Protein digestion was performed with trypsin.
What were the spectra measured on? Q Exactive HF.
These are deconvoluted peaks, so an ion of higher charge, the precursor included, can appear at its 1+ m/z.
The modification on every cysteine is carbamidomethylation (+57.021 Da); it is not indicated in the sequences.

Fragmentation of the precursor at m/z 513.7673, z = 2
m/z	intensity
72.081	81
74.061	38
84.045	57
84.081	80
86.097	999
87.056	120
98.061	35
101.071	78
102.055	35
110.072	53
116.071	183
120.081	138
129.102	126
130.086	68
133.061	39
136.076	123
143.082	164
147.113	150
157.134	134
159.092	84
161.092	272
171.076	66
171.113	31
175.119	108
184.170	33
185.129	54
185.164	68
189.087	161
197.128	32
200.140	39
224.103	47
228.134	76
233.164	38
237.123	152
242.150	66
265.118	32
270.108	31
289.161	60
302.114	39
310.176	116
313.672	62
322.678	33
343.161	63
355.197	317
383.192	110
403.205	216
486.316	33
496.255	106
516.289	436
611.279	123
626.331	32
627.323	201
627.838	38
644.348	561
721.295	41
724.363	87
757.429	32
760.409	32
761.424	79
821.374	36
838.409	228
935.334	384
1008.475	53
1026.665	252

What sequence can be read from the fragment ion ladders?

The precursor m/z of 513.7673 at charge 2+ translates to a neutral mass of 1025.520 Da.

y ions in order from the C-terminus, measured from water plus a proton (19.018):
y1 175.119: +156.101 = R
y2 289.161: +114.042 = N
y3 403.205: +114.044 = N
y4 516.289: +113.084 = L/I
y5 644.348: +128.059 = Q
y6 757.429: +113.081 = L/I
Between the last y ion and the whole peptide (MH+): 269.10 = an unresolved gap

b ions: N-terminus first, starting mass one proton (1.007):
b(n) 270.108: +269.101 = an unresolved gap
b(n) 383.192: +113.084 = L/I

The steps fix {269.101}LQLNNR, where a mass stands for residues that they leave open. Read L as L or I.

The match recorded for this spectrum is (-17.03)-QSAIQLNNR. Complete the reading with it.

269.101: (-17.03)-QSA, 269.101 by calculation
Whole peptide: calculated 1025.525 Da, measured 1025.520.

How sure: 99%
Annotated peaks: 175.119 y1, 289.161 y2, 403.205 y3, 516.289 y4, 644.348 y5, 322.678 y5++, 757.429 y6, 270.108 b3, 383.192 b4, 627.323 y5-NH3, 84.045 a1, 171.076 a2, 355.197 a4, 86.097 L/I immonium, 87.056 N immonium, 101.071 Q immonium